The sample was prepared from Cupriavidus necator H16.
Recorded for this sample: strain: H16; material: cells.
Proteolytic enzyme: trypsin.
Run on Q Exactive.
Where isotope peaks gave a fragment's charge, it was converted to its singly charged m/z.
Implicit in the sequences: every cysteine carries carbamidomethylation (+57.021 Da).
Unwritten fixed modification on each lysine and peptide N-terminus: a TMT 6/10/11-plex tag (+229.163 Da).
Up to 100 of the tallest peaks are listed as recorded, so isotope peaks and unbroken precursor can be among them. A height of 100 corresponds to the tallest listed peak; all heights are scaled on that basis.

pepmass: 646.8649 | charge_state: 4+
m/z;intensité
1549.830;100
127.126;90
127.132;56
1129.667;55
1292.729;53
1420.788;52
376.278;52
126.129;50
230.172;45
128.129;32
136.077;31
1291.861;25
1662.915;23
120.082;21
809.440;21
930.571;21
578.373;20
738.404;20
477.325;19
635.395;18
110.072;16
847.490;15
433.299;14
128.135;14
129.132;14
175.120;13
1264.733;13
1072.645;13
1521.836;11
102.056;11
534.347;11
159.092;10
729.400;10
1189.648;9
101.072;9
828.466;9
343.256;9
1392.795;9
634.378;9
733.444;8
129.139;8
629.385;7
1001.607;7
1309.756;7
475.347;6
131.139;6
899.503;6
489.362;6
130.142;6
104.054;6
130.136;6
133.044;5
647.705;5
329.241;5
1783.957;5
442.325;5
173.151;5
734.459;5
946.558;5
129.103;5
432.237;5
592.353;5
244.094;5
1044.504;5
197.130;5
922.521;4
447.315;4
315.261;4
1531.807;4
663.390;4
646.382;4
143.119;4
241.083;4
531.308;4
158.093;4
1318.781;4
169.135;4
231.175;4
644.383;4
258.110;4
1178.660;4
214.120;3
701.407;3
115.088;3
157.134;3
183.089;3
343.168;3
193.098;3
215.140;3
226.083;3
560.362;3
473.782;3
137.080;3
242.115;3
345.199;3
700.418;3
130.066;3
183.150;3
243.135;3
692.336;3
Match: DKLDAAGYQELIACTTK (very strong)
Mods: only the fixed ones
Chemical formula: C105[13C]12H193N24[15N]3O35S
Precursor error: +4.6 ppm
Share of listed intensity explained: 69%
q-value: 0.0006
Fragment matches: 376.278 [y1]; 477.325 [y2]; 578.373 [y3]; 738.404 [y4]; 809.440 [y5]; 922.521 [y6]; 345.199 [b1]; 930.571 [b4]; 1001.607 [b5]; 1072.645 [b6]; 1129.667 [b7]; 1292.729 [b8]; 1420.788 [b9]; 1549.830 [b10]; 1662.915 [b11]; 560.362 [y3-H2O]; 1264.733 [a8]; 1392.795 [a9]; 1521.836 [a10]; 215.140 [int. EL-CO]; 243.135 [int. EL]; 258.110 [int. QE]; 101.072 [imm Q]; 102.056 [imm E]; 133.044 [imm C(cam)]; 136.077 [imm Y]; 230.172 [tag ion]; 126.129 [reporter]; 127.126 [reporter]; 127.132 [reporter]; 128.129 [reporter]; 128.135 [reporter]; 129.132 [reporter]; 129.139 [reporter]; 130.136 [reporter]; 130.142 [reporter]; 131.139 [reporter]; 137.080 [imm Y isotope]; 231.175 [tag ion isotope]